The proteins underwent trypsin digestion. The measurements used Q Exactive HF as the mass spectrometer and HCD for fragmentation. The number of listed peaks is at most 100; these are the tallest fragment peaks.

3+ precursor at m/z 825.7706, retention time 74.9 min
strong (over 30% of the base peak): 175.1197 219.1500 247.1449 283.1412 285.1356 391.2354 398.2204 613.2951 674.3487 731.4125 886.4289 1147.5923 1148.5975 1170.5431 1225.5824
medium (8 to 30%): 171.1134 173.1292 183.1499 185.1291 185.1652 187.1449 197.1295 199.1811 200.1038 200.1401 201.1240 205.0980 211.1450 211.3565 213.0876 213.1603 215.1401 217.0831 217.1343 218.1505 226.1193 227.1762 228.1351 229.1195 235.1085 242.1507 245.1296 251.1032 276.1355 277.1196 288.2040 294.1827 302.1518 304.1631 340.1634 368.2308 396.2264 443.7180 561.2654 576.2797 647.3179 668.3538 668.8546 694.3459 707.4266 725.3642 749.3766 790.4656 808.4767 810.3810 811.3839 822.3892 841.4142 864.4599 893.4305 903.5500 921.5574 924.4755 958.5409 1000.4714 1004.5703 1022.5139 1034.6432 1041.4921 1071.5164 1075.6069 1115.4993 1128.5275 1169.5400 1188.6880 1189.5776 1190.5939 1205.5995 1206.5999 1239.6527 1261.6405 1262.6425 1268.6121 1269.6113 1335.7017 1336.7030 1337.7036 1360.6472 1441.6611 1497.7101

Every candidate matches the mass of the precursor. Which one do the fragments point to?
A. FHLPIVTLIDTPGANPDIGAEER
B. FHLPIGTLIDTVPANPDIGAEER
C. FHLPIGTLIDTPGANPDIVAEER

Best fit: A

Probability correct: 0.99
Matched peaks:
886.43  y8
1225.58  y12
398.22  b3
285.14  b2
674.35  y6
283.14  internal ANP
175.12  y1
613.30  y12++
561.27  y5
340.16  internal PGAN
1000.47  y9
921.56  b8
1128.53  y11
790.47  b7-H2O
226.12  internal PGA
304.16  y2
808.48  b7
707.43  b6
1071.52  y10
443.72  y8++
242.15  internal IGA
903.55  b8-H2O
1034.64  b9
1441.66  y14